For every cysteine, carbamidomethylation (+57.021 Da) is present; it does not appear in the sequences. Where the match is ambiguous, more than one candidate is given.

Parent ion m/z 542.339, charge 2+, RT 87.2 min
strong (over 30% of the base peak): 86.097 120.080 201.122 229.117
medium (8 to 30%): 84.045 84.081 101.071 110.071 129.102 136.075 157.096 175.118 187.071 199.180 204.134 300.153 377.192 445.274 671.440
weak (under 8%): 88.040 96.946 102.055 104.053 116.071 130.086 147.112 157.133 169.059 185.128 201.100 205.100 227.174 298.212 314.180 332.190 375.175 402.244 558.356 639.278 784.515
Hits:
  DLALLLLQGK, probability 0.99
Elemental formula: C50H90N12O14
Monoisotopic mass: 1082.6699 Da
Intensity explained: 67%
Protein match: DNA primase (dnaG, A0A0K2G8I1)
Precursor neutral mass: 1082.663 Da
Ions assigned: {"imm(Q-NH3)": 84.05, "imm(K-NH3)": 84.08, "imm(L/I)": 86.10, "a1": 88.04, "imm(Q)": 101.07, "y1-H2O": 129.10, "y1-NH3": 130.09, "y1": 147.11, "LA-CO internal": 157.13, "LA internal": 185.13, "LL-CO internal": 199.18, "a2": 201.12, "y2": 204.13, "LL internal": 227.17, "b2": 229.12, "LAL internal": 298.21, "b3": 300.15, "y3-H2O": 314.18, "y3": 332.19, "y4": 445.27, "y5": 558.36, "y6": 671.44, "y7": 784.52}

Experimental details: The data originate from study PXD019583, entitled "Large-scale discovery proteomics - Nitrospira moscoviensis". Sample from Nitrospira moscoviensis. Sample conditions: run type: fraction series; strain: M-1; genome: NZ_CP011801.1; material: cells; medium: NOB mineral salts medium with nitrite; setting: membrane bioreactor, steady state; extract: soluble protein fraction, high pH reversed-phase fractionated; fraction: high pH fraction 6. Protein digestion was performed with trypsin. Data were collected on Q Exactive.